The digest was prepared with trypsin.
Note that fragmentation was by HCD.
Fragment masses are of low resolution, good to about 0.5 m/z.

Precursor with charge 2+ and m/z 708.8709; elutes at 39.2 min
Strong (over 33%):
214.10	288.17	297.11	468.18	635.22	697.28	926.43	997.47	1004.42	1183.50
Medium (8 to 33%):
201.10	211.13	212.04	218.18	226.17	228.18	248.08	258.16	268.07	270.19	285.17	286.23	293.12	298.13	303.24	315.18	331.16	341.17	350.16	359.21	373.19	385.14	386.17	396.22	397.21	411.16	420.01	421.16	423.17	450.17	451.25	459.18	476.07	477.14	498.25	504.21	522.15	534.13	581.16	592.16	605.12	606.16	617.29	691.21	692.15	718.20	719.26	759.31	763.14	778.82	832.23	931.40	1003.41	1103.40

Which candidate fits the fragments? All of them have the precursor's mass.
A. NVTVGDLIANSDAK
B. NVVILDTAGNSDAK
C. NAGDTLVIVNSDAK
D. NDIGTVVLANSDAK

A.

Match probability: 99%
Peak assignments: 201.10 [y2-NH3+]; 214.10 [b2+]; 218.18 [y2+]; 297.11 [b3-H2O+]; 315.18 [b3+]; 386.17 [a4+]; 396.22 [b4-H2O+]; 397.21 [b4-NH3+]; 420.01 [y4+]; 534.13 [y5+]; 605.12 [y6+]; 718.20 [y7+]; 997.47 [b10+]; 1003.41 [y10+]